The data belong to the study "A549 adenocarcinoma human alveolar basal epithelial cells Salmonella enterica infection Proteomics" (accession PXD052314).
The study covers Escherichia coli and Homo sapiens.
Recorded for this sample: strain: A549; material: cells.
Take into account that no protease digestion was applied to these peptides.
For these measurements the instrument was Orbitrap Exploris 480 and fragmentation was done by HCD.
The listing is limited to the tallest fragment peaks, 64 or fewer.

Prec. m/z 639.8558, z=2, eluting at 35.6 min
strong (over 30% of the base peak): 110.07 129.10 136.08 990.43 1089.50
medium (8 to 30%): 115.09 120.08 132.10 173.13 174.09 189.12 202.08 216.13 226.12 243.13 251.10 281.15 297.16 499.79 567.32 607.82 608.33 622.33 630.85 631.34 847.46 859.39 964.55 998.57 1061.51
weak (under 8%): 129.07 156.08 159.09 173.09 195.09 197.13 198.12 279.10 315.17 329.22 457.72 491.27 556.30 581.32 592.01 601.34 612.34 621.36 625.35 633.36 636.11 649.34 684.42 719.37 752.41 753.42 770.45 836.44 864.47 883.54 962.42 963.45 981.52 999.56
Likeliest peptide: NSLKKAQLDYV
Probability correct: 99%
Modified residues: none | Mass error: -0.7 ppm | Bonds covered: 7 of 10 | Protein match: Aldo-keto reductase family 1 member C3 (AKR1C3, P42330) | Location: 101-111 | Order taken from the database: N1-S2, K5-Q7
Peaks accounted for:
m/z 136.08: imm(Y)
m/z 281.15: y2
m/z 499.79: b9^2
m/z 202.08: b2
m/z 631.34: parent-NH3^2
m/z 998.57: b9
m/z 297.16: b3-H2O
m/z 630.85: parent-H2O^2
m/z 964.55: y8
m/z 174.09: a2
m/z 315.17: b3
m/z 836.44: y7
m/z 753.42: b7-NH3
m/z 581.32: b10^2
m/z 491.27: b9-NH3^2
m/z 329.22: internal SLK
m/z 770.45: b7
m/z 883.54: b8